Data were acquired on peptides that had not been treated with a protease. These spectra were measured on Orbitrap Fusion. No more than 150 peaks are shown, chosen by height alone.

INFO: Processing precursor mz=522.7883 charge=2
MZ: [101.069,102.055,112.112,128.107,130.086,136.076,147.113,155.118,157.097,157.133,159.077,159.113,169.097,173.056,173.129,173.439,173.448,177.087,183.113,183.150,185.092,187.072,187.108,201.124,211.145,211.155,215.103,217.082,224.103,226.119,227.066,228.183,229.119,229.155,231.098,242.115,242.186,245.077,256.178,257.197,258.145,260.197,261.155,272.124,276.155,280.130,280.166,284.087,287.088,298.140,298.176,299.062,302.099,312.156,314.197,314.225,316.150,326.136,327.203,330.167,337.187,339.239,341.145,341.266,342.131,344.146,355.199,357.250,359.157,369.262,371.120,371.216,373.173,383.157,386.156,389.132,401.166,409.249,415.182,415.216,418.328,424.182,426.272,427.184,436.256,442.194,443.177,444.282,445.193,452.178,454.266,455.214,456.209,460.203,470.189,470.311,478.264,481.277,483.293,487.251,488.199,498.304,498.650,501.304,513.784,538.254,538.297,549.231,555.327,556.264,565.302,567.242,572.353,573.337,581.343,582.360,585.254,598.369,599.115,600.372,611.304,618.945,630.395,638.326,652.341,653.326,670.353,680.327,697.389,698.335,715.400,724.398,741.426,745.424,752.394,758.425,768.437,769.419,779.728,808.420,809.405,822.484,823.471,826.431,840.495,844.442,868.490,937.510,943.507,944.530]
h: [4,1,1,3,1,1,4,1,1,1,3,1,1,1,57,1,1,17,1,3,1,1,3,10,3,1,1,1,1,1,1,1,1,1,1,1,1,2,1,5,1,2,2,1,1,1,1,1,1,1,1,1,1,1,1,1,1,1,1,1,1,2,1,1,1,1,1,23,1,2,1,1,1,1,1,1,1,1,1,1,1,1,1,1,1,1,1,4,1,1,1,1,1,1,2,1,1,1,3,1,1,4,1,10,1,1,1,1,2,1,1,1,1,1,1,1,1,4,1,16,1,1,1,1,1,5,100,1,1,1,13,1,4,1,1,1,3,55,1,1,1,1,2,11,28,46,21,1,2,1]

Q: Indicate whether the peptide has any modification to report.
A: None.

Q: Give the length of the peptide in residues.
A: Residues: 10.

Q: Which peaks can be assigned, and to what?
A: 177.087 y2, 276.155 y3, 256.178 b2, 369.262 b3, 498.304 b4, 555.327 b5, 670.353 b6, 769.419 b7, 868.490 b8, 478.264 b9^2, 159.077 y2-18, 258.145 y3-18, 481.277 b4-17, 538.297 b5-17, 652.341 b6-18, 653.326 b6-17, 752.394 b7-17, 937.510 b9-18, 228.183 a2, 341.266 a3, 470.311 a4, 741.426 a7, 840.495 a8, 513.784 p-18^2, 159.113 internal VS-28, 169.097 internal VS-18, 173.056 internal GD, 187.072 internal EG, 187.108 internal VS, 215.103 internal DV, 272.124 internal GDV, 284.087 internal EGD-18, 302.099 internal EGD, 401.166 internal EGDV, 415.182 internal IEGD, 102.055 imm(E)

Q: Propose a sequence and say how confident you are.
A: {"RVIEGDVVSA": "99%"}
Apparently also in the isolation window: TVEDVGSPLK (2+, m/z 522.78): 147.113 y1, 201.124 b2, 260.197 y2, 330.167 b3, 357.250 y3, 444.282 y4, 445.193 b4, 501.304 y5, 600.372 y6, 715.400 y7, 844.442 y8, 943.507 y9